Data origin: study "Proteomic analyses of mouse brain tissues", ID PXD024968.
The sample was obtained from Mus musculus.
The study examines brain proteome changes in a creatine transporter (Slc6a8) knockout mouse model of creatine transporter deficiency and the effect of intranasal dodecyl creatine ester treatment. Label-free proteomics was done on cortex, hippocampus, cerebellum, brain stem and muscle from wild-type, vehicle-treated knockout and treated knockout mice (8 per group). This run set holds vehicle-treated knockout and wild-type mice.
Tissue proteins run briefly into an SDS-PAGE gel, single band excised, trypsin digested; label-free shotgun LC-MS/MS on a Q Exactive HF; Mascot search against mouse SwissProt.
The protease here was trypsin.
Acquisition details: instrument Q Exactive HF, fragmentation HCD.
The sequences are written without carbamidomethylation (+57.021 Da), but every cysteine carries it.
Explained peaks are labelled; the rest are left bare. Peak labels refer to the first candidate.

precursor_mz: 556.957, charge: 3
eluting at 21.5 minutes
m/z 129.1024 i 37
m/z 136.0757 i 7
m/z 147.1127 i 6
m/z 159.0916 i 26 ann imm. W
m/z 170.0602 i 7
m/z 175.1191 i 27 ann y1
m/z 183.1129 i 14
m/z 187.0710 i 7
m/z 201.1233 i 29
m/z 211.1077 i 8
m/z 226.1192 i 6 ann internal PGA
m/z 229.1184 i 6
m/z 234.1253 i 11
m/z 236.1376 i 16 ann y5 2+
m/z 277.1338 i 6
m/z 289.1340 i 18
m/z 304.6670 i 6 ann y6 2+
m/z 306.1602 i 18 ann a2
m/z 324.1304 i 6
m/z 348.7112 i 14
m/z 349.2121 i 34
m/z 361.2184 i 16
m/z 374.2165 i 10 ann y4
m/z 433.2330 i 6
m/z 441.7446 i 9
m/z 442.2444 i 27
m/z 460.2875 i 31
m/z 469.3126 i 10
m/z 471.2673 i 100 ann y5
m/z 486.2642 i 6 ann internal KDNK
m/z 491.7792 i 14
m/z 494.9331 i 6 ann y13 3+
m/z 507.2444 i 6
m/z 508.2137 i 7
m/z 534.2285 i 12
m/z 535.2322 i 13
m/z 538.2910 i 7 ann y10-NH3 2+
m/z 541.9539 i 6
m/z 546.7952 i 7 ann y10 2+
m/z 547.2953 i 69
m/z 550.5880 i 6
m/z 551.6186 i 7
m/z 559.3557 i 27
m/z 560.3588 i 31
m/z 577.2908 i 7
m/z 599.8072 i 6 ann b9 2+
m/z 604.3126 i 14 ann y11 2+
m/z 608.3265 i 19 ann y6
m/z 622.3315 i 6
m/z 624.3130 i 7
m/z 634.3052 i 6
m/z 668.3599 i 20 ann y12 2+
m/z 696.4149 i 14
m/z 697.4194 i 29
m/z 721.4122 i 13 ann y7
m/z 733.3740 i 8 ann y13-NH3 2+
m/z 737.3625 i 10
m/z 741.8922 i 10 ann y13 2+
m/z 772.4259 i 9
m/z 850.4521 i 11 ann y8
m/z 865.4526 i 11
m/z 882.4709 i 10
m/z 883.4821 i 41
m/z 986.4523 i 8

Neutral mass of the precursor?
By the relation M = (m/z − 1.00728) × 3, M is 1667.849 Da.

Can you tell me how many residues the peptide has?
A total of 14 residues.

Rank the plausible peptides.
1) WFKDNKELHPGAAR [99%]